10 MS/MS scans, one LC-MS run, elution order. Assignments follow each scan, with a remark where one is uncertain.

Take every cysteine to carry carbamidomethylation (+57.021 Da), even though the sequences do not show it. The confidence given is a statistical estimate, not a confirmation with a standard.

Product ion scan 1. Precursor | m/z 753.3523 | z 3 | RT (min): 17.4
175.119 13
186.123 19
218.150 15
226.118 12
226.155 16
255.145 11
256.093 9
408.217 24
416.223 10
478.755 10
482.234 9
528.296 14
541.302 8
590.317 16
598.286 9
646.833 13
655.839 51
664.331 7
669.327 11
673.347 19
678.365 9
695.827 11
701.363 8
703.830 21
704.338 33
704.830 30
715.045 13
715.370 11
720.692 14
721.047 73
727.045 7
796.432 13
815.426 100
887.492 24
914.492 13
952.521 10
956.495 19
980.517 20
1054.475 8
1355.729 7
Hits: {"GKSAS(+79.97)S(+79.97)PKPDTKVPQATAEAK": 0.40, "GKS(+79.97)ASS(+79.97)PKPDTKVPQATAEAK": 0.40, "GKS(+79.97)AS(+79.97)SPKPDTKVPQATAEAK": 0.10}
The doubt is over which residue is modified.
Species: Mus musculus | Neutral mass: 2257.035 Da
Peaks accounted for, assuming the first:
186.123 b2
218.150 y2
255.145 b3-18
408.217 y8^2+
541.302 int PDTKV
590.317 y6
598.286 int PQATAE
678.365 y13^2+
720.692 prec-98^3+
815.426 y8
914.492 y9
1355.729 y13

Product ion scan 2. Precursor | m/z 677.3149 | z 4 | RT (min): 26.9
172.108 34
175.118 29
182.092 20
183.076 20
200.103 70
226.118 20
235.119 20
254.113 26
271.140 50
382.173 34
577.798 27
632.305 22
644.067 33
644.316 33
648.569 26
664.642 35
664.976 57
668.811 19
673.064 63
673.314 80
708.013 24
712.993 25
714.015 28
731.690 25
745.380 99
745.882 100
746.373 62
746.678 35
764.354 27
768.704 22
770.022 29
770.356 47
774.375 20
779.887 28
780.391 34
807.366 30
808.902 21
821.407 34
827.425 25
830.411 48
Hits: {"QAAQATGSPHTS(+79.97)PTHGGGRPMPMPVR": 0.85}
Explained intensity: 66% | Neutral mass: 2705.230 Da | Residues whose order the peaks leave open: Q1-A2, A5-S8, P9-S12, P13-H15, G16-R19, P20-V25
Peaks accounted for:
172.108 a2
175.118 y1
182.092 b2-18
183.076 b2-17
200.103 b2
235.119 int PH
254.113 b3-17
271.140 b3
382.173 b4-17
577.798 y11^2+
664.642 y18^3+
664.976 y18^3+ iso1
673.064 prec-17^4+
673.314 prec-17^4+ iso1
745.380 y14^2+
745.882 y14^2+ iso1
770.022 y22^3+
770.356 y22^3+ iso1
779.887 y15-98^2+
780.391 y15-98^2+ iso1
827.425 y7
830.411 y16-98^2+

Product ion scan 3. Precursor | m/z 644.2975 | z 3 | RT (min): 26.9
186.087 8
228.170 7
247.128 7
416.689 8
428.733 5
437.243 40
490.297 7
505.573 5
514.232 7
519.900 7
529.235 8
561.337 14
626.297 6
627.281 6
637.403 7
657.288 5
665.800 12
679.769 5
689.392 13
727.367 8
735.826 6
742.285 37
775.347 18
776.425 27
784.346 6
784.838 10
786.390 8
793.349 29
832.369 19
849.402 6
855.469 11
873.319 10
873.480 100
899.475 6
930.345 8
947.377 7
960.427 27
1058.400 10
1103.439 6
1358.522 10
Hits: {"KS(+79.97)MSLDMGQPSQANTKK": 0.55, "KSMS(+79.97)LDMGQPSQANTKK": 0.40}
The doubt is over which residue is modified.
Species: Mus musculus | Neutral mass: 1929.871 Da
Peaks accounted for, assuming the first:
186.087 int GQ
416.689 b8-98^2+
428.733 y8-17^2+
437.243 y8^2+
490.297 y4
561.337 y5
689.392 y6
742.285 b6
775.347 b7-98
776.425 y7
832.369 b8-98
855.469 y8-18
873.319 b7
873.480 y8
930.345 b8
960.427 b9-98
1058.400 b9

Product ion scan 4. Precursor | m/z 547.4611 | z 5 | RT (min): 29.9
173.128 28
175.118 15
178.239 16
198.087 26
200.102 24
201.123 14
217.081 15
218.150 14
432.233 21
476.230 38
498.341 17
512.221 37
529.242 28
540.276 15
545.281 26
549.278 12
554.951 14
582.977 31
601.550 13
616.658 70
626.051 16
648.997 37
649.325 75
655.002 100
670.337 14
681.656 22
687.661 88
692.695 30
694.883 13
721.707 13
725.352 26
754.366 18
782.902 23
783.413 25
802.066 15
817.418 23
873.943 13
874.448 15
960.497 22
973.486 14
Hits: {"GSAQESLDTIS(+79.97)PKNQHDEKELQAK": 0.85}
Explained intensity: 36% | Species: Mus musculus | Neutral mass: 2732.269 Da | Residues whose order the peaks leave open: G1-E5, T9-S11, P12-K13, N14-Q15, D17-Q22, A23-K24
Peaks accounted for:
198.087 b3-18
201.123 y2-17
218.150 y2
540.276 y9-18^2+
549.278 y9^2+
649.325 y16^3+
670.337 y11^2+
687.661 y17^3+
725.352 y18^3+
754.366 y19^3+
782.902 y13^2+
817.418 y14-98^2+
960.497 y8
973.486 y16^2+

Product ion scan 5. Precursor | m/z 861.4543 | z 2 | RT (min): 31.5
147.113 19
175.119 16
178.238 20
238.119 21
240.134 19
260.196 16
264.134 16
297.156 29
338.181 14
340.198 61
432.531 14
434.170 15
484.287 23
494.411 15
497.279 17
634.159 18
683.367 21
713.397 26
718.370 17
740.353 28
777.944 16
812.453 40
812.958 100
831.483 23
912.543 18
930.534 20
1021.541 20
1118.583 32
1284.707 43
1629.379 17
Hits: {"AKGT(+79.97)PEKVFTVSHIK": 0.90}
Explained intensity: 39% | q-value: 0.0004 | Species: Mus musculus | Neutral mass: 1720.894 Da | Residues whose order the peaks leave open: A1-T4, P5-K7, F9-V11, S12-H13
Peaks accounted for:
147.113 y1
240.134 b3-17
260.196 y2
338.181 int SHI
340.198 b4-98
484.287 y4
812.453 prec-98^2+
831.483 y7
912.543 y8-18
930.534 y8
1284.707 y11

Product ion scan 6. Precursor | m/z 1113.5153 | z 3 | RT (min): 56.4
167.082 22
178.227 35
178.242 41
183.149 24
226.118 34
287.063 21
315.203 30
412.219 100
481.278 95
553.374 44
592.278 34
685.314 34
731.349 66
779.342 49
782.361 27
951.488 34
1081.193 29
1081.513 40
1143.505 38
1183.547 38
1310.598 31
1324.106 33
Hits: {"RPFTNDHSLDEGMGLVHSNTATEHIPS(+79.97)PAK": 0.60}
Neutral mass: 3337.524 Da
Peaks accounted for:
315.203 y3
481.278 y5-98
592.278 b10^2+
685.314 b12^2+
731.349 b6
779.342 b14^2+
1183.547 b10
1324.106 b24^2+

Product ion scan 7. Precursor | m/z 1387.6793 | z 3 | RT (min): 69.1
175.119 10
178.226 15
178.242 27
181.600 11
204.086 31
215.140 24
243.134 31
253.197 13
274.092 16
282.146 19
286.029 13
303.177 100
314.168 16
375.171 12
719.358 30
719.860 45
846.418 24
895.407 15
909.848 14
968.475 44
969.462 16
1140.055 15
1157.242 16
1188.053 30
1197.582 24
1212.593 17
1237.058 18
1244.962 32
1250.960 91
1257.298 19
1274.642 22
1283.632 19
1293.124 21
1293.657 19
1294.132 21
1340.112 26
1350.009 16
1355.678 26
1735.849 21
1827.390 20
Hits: {"LEAPPSPSLGSGLGSKPLPPYPTEPSS(+79.97)PERSPPSPATDQR": 0.40, "LEAPPSPSLGSGLGSKPLPPYPTEPS(+79.97)SPERSPPSPATDQR": 0.05, "LEAPPSPSLGSGLGSKPLPPYPT(+79.97)EPSSPERSPPSPATDQR": 0.05}
The doubt is over which residue is modified.
Neutral mass: 4160.016 Da
Peaks accounted for, assuming the first:
175.119 y1
215.140 a2
243.134 b2
282.146 int PPS
303.177 y2
314.168 b3
719.358 y13^2+
719.860 y13^2+ iso1
968.475 y9
1237.058 y22^2+
1293.124 y24-98^2+
1827.390 y35^2+

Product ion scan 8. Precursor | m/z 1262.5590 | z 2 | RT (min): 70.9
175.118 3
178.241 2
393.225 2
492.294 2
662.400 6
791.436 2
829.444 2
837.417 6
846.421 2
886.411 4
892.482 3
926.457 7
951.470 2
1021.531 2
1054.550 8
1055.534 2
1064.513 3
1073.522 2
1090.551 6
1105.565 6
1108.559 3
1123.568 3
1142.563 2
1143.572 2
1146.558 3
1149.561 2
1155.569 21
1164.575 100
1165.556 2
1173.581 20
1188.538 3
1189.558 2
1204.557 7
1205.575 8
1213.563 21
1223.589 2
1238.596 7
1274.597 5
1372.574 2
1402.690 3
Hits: {"SLPELDRDKS(+79.97)DS(+79.97)ETEGLVFAR": 0.98}
Explained intensity: 31% | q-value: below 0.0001 | Species: Mus musculus | Neutral mass: 2523.103 Da | Residues whose order the peaks leave open: S1-D8, S10-D11, G16-L17, F19-A20
Peaks accounted for:
175.118 y1
393.225 y3
492.294 y4
662.400 y6
791.436 y7
886.411 y15-98^2+
892.482 y8
926.457 b8
1021.531 y9
1054.550 b9
1090.551 y10-98
1123.568 b10-98
1188.538 y10
1205.575 y11-98
1213.563 prec-98^2+
1238.596 b11-98
1372.574 y12-98

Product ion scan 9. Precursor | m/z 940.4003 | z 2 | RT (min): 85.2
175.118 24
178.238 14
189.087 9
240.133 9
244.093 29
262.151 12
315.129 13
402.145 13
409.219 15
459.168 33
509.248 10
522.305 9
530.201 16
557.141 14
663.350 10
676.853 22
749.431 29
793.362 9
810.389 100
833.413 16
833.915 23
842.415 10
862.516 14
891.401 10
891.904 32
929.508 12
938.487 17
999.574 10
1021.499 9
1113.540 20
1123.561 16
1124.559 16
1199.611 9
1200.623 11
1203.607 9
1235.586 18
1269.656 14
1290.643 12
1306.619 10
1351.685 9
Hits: {"DQATS(+79.97)MS(+79.97)HINLLFSR": 0.35, "DQAT(+79.97)SMS(+79.97)HINLLFSR": 0.30, "DQAT(+79.97)S(+79.97)MSHINLLFSR": 0.25}
The doubt is over which residue is modified.
Species: Mus musculus | Neutral mass: 1878.786 Da
Peaks accounted for, assuming the first:
175.118 y1
244.093 b2
262.151 y2
315.129 b3
409.219 y3
522.305 y4
749.431 y6
862.516 y7
891.401 prec-98^2+
999.574 y8

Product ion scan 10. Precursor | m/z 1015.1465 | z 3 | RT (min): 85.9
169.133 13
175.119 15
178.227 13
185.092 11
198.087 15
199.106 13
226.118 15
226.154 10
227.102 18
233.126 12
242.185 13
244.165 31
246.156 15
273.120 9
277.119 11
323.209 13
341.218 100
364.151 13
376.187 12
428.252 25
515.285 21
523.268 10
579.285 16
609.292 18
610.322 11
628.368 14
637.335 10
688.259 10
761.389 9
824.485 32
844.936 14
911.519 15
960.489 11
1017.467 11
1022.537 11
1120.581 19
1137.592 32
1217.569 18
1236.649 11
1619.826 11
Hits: {"ASGQSFEVILKS(+79.97)PSDLSPES(+79.97)PVLSSPPK": 0.15, "AS(+79.97)GQSFEVILKSPSDLSPES(+79.97)PVLSSPPK": 0.15, "ASGQSFEVILKSPSDLS(+79.97)PES(+79.97)PVLSSPPK": 0.10, "ASGQSFEVILKS(+79.97)PSDLS(+79.97)PESPVLSSPPK": 0.10}
The doubt is over which residue is modified.
Neutral mass: 3042.418 Da
Peaks accounted for, assuming the first:
185.092 int PS
198.087 b3-18
199.106 int PE-28
226.154 y2-18
227.102 int PE
242.185 int LK
244.165 y2
273.120 int SGQ
277.119 int FE
323.209 y3-18
341.218 y3
364.151 int SFE
376.187 int FEV
428.252 y4
515.285 y5
609.292 y11^2+
628.368 y6
761.389 y15-98^2+
824.485 y8
1022.537 y10-98
1217.569 y11

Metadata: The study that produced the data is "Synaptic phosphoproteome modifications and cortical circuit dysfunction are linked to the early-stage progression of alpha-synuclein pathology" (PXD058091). The sample under study is from Mus musculus. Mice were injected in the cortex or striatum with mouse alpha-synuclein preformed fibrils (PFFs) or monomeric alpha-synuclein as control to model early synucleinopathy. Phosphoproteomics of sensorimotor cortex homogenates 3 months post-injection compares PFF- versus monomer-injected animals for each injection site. Proteins were proteolysed with trypsin. The instrument in this experiment was Orbitrap Fusion Lumos; ions were fragmented by HCD.